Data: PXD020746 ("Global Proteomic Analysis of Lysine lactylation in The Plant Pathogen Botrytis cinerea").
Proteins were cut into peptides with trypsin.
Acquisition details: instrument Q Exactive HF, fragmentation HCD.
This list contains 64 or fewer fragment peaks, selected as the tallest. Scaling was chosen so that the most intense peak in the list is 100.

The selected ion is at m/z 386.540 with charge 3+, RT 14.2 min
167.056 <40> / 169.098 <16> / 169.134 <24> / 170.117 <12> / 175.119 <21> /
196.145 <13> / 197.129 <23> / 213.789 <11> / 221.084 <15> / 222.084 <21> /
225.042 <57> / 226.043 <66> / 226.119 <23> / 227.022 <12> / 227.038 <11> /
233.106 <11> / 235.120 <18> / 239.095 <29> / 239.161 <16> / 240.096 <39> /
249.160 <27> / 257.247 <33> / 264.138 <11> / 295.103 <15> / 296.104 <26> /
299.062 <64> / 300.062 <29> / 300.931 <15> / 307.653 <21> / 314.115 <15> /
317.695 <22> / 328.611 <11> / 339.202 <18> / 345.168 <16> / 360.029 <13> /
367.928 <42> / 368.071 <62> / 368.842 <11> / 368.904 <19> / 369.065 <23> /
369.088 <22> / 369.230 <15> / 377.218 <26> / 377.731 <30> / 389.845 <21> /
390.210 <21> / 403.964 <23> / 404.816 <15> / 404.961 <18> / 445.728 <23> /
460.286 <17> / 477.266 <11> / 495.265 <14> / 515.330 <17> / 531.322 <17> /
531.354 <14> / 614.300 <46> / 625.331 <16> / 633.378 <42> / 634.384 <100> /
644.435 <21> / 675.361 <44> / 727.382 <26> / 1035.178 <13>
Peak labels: 175.119: y1 +R | 390.210: y4 +SAG | 264.138: y5++ +H | 614.300: y6 +S | 307.653: y6++ | 727.382: y7 +I | 445.728: y8++ +Y | 495.265: y9++ +V | 169.098: b2 +AP
Proposed sequence: APVYISHSAGR, probability 90%
Mods: none | Chemical formula: C51H80N16O15 | Bonds covered: 7 of 10 | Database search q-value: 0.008